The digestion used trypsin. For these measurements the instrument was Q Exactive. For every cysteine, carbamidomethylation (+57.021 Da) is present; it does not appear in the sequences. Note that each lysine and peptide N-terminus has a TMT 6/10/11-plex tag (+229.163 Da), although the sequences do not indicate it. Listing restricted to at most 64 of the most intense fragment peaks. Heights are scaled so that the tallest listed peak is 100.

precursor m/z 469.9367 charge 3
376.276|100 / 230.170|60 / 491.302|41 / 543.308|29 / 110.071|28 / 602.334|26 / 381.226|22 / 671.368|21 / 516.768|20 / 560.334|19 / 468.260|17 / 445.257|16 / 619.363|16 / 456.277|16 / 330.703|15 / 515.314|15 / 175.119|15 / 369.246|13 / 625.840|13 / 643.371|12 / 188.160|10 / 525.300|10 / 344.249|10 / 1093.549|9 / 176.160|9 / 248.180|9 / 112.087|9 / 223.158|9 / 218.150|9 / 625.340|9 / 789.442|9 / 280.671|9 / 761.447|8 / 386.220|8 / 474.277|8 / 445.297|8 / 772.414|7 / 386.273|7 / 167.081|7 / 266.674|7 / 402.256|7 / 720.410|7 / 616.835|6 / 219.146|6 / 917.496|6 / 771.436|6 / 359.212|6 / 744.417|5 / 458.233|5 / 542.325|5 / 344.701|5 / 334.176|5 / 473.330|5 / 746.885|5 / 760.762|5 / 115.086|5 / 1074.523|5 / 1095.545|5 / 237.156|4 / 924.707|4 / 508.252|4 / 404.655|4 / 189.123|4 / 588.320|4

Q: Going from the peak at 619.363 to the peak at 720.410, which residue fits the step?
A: With a residue mass of 101.048, threonine (T) matches the gap of 101.047.

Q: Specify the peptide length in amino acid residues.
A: Its length is 8 residues.

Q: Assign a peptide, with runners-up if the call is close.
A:
- RSSQTQN[Deamidated]K [0.99]

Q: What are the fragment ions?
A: imm(R-NH3) (112.087); tag ion (230.170); b2++ (237.156); b3++ (280.671); b4++ (344.701); y1 (376.276); b5-H2O++ (386.220); b1 (386.273); b2-NH3 (456.277); y6++ (468.260); y2-NH3 (474.277); y2 (491.302); b7-NH3++ (508.252); b7++ (516.768); b3-H2O (542.325); b3-NH3 (543.308); b3 (560.334); y3-NH3 (602.334); y3 (619.363); b4-NH3 (671.368); y4 (720.410); a5 (761.447); b5-H2O (771.436); b5-NH3 (772.414); b5 (789.442); b6 (917.496)

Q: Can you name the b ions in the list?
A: b1, b2, b3, b4, b5, b6 and b7.